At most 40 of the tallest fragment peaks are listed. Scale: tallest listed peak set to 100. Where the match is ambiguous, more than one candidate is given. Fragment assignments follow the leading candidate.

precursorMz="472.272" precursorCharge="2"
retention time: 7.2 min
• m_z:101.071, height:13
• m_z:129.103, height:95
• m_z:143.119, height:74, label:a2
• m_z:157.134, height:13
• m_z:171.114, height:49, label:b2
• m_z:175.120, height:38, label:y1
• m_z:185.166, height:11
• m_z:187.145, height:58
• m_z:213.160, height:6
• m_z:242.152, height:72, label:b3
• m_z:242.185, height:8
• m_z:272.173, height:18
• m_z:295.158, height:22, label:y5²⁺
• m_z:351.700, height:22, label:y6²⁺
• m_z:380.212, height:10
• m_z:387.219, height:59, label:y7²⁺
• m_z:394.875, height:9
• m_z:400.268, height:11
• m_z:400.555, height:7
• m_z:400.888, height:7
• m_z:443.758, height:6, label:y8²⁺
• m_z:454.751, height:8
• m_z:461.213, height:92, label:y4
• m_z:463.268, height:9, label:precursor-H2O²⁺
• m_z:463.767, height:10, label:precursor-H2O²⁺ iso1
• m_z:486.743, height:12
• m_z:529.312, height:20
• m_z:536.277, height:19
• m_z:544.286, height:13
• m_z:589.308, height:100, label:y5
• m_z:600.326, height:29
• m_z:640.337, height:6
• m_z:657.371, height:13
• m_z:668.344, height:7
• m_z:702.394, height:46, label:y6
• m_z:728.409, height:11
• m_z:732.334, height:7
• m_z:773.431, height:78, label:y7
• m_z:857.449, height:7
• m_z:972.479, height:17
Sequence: GIALKGNDR [high]
Modifications: none | Elemental formula: C39H70N14O13 | Monoisotopic mass: 942.5247 Da | Share of listed intensity explained: 61% | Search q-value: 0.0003 | Protein: DNA gyrase subunit A (gyrA, A0A4P6HF42) | Residues: 682-690 | Residues whose order the peaks leave open: G6-D8

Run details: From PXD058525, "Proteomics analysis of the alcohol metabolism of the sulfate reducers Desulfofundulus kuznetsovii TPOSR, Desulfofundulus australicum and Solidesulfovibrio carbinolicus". Proteins were proteolysed with trypsin. Which instrument and fragmentation? Orbitrap Exploris 480 and HCD.